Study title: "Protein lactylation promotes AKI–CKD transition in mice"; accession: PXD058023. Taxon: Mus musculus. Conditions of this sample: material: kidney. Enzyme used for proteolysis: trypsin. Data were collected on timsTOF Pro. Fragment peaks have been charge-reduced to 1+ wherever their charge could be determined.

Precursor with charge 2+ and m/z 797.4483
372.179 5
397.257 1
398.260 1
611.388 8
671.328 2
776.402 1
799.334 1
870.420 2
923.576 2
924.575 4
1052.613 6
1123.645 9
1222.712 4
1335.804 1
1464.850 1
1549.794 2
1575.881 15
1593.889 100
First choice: EELVAEQAIK[+86.0368]HLK
Est. probability: 0.85
Modified residues: hydroxyisobutyrylation on K10
Elemental formula: C71H120N18O23
Precursor mass error: +2.9 ppm
Backbone bonds with an ion: 10 of 12
Measured neutral mass: 1592.882 Da
Stretches of unproven order: H11-K13
Interpreted peaks: {"parent+": 1593.889, "y9+": 1123.645, "y4+": 611.388, "y8+": 1052.613, "b3+": 372.179, "y10+": 1222.712, "b8+": 870.420, "b6+": 671.328, "y7+": 923.576, "y11+": 1335.804, "y6++": 398.260, "y12+": 1464.850, "y3+": 397.257}